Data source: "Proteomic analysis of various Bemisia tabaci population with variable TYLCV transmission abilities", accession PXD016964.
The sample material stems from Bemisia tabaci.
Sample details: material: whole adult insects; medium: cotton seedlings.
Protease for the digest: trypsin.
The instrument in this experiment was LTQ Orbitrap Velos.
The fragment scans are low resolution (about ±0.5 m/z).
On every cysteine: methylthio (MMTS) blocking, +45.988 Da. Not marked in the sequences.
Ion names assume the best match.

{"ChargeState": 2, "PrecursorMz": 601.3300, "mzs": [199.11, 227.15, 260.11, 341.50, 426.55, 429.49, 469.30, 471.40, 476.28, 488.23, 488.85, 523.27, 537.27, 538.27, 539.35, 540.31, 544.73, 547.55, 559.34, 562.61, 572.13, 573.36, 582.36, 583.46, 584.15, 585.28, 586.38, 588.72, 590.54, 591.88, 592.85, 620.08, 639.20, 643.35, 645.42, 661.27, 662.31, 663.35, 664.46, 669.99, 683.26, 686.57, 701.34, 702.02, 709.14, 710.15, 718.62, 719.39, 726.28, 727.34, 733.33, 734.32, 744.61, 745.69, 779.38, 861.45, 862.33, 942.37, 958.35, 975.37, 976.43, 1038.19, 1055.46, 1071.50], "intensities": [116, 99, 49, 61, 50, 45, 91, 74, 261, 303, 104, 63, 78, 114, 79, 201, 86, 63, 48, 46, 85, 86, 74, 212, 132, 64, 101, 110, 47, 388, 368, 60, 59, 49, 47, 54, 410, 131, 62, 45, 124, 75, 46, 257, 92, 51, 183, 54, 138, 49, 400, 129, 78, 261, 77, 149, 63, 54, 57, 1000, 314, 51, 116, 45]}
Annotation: 199.11: a2, 227.15: b2, 260.11: y2, 469.30: b4, 476.28: y4, 488.23: y8^2, 523.27: b5-17, 540.31: b5, 544.73: y9^2, 591.88: prec-18^2, 662.31: y5, 663.35: y5 isotope, 726.28: b6, 727.34: b6 isotope, 733.33: y6, 734.32: y6 isotope, 861.45: y7, 862.33: y7 isotope, 942.37: b8, 958.35: y8-17, 975.37: y8, 976.43: y8 isotope, 1055.46: b9, 1071.50: y9-17
Putative peptide: LLNQAWSELK
Confidence: very high, 99%
Could also be: none
Mods: none
Chemical formula: C55H88N14O16
Mass error: -4.0 ppm
Intensity explained: 56%
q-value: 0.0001
Protein: EF-hand domain-containing protein (BEMITA_LOCUS213, A0AAI8UUF8)
Neutral mass: 1200.645 Da